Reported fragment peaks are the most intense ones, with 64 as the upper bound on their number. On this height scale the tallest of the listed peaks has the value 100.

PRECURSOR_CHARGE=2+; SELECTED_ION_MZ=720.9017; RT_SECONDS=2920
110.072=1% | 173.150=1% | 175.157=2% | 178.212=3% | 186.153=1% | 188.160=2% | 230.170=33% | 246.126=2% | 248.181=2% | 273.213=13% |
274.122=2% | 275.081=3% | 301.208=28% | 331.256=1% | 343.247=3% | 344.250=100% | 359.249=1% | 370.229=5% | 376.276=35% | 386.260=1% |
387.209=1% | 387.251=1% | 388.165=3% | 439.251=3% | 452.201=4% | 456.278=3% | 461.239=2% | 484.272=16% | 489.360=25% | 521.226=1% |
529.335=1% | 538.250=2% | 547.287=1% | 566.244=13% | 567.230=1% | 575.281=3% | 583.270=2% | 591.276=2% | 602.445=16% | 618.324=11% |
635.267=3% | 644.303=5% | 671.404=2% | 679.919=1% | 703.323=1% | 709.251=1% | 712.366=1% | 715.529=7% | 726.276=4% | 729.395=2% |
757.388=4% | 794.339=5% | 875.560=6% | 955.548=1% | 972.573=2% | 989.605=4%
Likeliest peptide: [TMT6plex]-AC[Trioxidation]NC[Carbamidomethyl]LLLK[TMT6plex]
Confidence: good
Chemical formula: C55[13C]8H111N13[15N]2O18S2 | Monoisotopic mass: 1439.7882 Da | Precursor mass error: +0.4 ppm | Explained intensity: 51% | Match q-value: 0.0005 | Residues the ladder does not order: none
Interpreted peaks: 230.170: tag ion | 246.126: internal C[Carbamidomethyl]L-CO | 273.213: a1 | 274.122: internal C[Carbamidomethyl]L | 275.081: internal NC[Carbamidomethyl] | 301.208: b1 | 359.249: y1-NH3 | 376.276: y1 | 387.209: internal C[Carbamidomethyl]LL | 388.165: internal NC[Carbamidomethyl]L | 452.201: b2 | 489.360: y2 | 538.250: a3 | 566.244: b3 | 602.445: y3 | 709.251: b4-NH3 | 715.529: y4 | 726.276: b4 | 875.560: y5 | 972.573: y6-NH3 | 989.605: y6

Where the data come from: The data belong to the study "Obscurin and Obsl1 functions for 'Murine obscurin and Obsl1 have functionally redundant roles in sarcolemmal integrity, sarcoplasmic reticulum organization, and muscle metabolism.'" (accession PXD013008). The sample material stems from Mus musculus. Sample conditions: run type: fraction series; material: soleus muscle. Protease for the digest: trypsin. Data were collected with HCD fragmentation on LTQ Orbitrap Elite.